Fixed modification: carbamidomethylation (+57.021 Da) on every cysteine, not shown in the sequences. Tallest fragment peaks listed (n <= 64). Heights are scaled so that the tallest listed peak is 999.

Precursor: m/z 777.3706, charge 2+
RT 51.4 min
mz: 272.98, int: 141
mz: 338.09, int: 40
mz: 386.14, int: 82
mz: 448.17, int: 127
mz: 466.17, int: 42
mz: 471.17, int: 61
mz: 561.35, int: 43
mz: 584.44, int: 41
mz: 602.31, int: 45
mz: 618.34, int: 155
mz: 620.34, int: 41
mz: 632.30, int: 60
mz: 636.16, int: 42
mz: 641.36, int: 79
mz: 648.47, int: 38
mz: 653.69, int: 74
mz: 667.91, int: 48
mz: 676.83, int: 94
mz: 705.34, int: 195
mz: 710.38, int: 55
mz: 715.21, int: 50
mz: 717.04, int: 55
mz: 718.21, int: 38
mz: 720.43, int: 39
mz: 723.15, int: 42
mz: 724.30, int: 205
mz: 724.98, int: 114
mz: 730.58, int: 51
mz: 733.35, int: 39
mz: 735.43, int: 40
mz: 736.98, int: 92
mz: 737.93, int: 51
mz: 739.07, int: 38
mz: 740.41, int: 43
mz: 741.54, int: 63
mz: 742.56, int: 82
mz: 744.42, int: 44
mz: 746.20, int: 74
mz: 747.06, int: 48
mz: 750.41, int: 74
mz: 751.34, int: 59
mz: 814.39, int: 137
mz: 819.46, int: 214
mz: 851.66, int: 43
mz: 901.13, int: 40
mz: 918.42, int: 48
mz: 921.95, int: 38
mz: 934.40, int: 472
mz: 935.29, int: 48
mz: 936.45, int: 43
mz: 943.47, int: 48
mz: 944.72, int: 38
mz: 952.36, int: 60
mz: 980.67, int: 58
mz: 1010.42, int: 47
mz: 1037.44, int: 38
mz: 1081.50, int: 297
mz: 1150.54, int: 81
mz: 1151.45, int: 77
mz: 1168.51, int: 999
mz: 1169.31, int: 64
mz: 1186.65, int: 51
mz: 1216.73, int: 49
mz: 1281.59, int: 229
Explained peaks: none made
Call: no confident match
Neutral mass: 1552.727 Da

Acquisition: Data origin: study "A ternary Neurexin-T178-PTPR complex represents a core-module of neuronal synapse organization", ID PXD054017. The study's record names Mus musculus and Rattus norvegicus. Sample conditions: material: brain membrane fraction; treatment: affinity purification with anti-GBRA1; method: Orbitrap Elite, CID top10. Enzyme used for proteolysis: trypsin. MS2 resolution: low (0.5 m/z tolerance).